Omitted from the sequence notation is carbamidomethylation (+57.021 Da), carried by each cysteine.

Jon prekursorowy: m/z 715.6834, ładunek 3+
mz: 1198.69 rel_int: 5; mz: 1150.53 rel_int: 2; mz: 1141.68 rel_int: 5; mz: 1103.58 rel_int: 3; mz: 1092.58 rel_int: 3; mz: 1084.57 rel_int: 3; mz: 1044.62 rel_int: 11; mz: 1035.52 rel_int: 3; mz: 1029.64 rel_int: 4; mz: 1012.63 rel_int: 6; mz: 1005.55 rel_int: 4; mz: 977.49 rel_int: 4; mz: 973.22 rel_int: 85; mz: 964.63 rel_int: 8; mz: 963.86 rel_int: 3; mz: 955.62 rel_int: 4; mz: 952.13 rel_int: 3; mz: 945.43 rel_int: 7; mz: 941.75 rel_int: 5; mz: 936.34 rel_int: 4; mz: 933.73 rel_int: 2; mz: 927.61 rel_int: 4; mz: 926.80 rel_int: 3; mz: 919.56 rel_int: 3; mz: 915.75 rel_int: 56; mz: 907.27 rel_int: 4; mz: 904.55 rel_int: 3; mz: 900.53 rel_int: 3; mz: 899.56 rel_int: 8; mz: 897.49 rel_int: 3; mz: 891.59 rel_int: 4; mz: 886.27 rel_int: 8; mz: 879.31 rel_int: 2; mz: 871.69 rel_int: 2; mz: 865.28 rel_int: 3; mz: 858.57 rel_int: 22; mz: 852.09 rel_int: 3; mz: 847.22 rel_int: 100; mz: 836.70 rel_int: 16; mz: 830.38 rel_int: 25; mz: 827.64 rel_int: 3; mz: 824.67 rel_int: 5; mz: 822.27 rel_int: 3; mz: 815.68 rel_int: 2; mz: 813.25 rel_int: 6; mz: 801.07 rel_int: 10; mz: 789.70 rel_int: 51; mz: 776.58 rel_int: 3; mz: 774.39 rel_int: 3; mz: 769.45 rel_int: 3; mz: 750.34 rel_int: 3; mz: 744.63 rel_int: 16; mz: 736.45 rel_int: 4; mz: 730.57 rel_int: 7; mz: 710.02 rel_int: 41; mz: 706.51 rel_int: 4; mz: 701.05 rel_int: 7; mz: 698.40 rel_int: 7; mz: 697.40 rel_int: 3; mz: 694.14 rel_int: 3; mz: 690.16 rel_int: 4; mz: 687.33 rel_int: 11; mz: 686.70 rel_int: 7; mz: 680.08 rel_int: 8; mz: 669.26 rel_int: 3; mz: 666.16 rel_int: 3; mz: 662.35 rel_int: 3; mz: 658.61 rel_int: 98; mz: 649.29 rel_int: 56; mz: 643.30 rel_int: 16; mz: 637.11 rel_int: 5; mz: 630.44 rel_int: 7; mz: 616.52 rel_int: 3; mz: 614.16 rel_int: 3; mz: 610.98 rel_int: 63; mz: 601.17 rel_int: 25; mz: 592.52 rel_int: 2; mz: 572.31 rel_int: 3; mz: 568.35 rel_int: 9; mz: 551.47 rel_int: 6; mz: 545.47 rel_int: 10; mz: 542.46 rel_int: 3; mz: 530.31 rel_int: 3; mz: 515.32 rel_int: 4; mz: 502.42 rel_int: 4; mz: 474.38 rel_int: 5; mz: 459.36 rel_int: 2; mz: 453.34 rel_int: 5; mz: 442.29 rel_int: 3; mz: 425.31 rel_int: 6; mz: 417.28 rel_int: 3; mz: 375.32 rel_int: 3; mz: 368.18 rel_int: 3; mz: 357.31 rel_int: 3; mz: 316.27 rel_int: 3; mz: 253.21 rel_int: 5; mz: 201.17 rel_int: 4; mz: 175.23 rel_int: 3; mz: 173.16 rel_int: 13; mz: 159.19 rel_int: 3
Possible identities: {"SLDHDFDDRWAELAVVTR": "very strong, 99%"}
Modified residues: none; Explained intensity: 73%; Residues the ladder does not order: F6-D7, V16-T17
Labelled peaks: 159.19 immonium W, 173.16 a2, 175.23 y1, 201.17 b2, 316.27 b3, 357.31 y3-H2O, 375.32 y3, 453.34 b4, 474.38 y4, 545.47 y5, 568.35 b5, 601.17 y10++, 610.98 y15+++, 649.29 y16+++, 658.61 y11++ or y6, 680.08 b11++, 697.40 b6-H2O, 710.02 precursor-H2O+++, 744.63 b12++, 789.70 y13++, 801.07 b13++, 830.38 b7, 836.70 b14++, 847.22 y14++, 858.57 y8, 886.27 b15++, 915.75 y15++, 945.43 b8, 973.22 y16++, 1029.64 y17++, 1044.62 y9

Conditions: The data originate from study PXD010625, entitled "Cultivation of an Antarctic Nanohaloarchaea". Sample details: run type: fraction series; organism: Candidatus Nanohaloarchaeum antarcticus with Halorubrum lacusprofundi (enrichment co-culture); material: cells (whole cell protein extract); extract: SDS-PAGE gel slice, in-gel trypsin digest; fraction: gel slice 52-95 kDa. Digestion enzyme: trypsin. Instrument of acquisition: Orbitrap Fusion Lumos. Expect fragment mass errors of up to 0.5 m/z.